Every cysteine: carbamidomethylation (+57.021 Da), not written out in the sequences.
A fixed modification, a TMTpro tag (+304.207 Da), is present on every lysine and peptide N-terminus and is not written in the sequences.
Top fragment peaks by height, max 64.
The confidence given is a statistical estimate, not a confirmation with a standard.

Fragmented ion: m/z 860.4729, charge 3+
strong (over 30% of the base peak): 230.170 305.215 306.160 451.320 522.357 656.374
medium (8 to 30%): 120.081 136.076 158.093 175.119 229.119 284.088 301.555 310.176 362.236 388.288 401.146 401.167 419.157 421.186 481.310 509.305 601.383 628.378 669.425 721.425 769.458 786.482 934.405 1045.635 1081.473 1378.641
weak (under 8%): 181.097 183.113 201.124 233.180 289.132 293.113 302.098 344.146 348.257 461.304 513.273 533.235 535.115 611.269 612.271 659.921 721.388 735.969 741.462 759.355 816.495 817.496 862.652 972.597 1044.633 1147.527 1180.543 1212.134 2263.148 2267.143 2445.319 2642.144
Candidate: GFFIKPTVFGNVQDDMR
Certainty: very strong, 99%
Matched intensity: 50%
Backbone bonds with an ion: 11 of 16
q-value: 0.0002
Protein match: Aldehyde dehydrogenase X, mitochondrial (Aldh1b1, Q66HF8)
Protein's organism: Rattus norvegicus
Neutral mass: 2578.397 Da
Order not shown by the fragments: P6-T7, G10-D14
Annotated peaks: {"Imm-F": 120.081, "y1-NH3": 158.093, "y1": 175.119, "internal TV-H2O": 183.113, "internal TV": 201.124, "y2-NH3": 289.132, "whole tag": 305.215, "y2": 306.160, "b1": 362.236, "y3": 421.186, "a2": 481.310, "b2": 509.305, "b5++": 601.383, "a3": 628.378, "b3": 656.374, "b8-NH3++": 741.462, "b4": 769.458, "y8": 934.405, "y9": 1081.473, "y10": 1180.543, "y12": 1378.641}

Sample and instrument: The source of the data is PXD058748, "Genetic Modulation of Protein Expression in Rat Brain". The analysed material came from Rattus norvegicus. The sample: material: whole brain. Proteolytic enzyme: trypsin. The spectra come from Orbitrap Fusion, and fragmentation was by HCD.